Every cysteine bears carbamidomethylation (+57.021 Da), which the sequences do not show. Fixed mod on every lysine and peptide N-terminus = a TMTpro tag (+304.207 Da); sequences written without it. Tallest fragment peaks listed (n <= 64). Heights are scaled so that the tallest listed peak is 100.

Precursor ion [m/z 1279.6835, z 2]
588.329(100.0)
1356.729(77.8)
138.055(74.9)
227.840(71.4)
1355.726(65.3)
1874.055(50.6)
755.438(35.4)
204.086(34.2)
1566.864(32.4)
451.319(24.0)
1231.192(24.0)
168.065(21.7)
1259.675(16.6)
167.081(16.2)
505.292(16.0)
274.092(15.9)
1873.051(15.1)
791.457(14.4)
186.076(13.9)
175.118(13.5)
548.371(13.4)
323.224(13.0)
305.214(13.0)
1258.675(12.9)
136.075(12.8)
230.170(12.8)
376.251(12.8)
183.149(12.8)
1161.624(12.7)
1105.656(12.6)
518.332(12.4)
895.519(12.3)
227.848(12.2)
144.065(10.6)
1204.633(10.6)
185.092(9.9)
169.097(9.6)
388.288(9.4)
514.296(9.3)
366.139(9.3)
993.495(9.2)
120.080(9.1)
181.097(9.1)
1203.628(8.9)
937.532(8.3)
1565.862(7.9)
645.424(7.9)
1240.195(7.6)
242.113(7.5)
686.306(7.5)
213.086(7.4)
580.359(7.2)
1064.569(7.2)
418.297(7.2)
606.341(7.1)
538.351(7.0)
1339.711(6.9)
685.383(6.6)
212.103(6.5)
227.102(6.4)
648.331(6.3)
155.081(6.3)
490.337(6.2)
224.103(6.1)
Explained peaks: y1 175.12; cleaved tag 305.21; b1 376.25; b2 505.29; y4 514.30; internal PPLPI 518.33; b3-H3PO4 588.33; internal PPPDIQ 648.33; b4-H3PO4 685.38; b3 686.31; y6 755.44; b6-H3PO4 895.52; b6 993.50; y9 1064.57; b8-H3PO4 1105.66; y10 1161.62; b8 1203.63; b8 M+1 1204.63; y11 1258.68; y11 M+1 1259.68; y12 1355.73; y12 M+1 1356.73; y14 1565.86; y17 1873.05
Interpretation: AET[+79.9663]PPLPIPPPPPDIQPLER, very strong, 99%
Molecular formula: C109[13C]7H186N25[15N]2O35P
Matched intensity: 44%
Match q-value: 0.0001
Species: Homo sapiens
Precursor neutral mass: 2557.352 Da
Stretches of unproven order: P4-L6, P7-I8, P12-D14, I15-Q16, P17-E19

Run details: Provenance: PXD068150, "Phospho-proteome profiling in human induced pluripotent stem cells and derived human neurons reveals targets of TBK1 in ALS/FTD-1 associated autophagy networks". Species of origin: Homo sapiens. Conditions of this sample: method: TMTpro 18-plex, Orbitrap HCD MS2. Enzymatic digestion was performed using trypsin. Fragmented using HCD.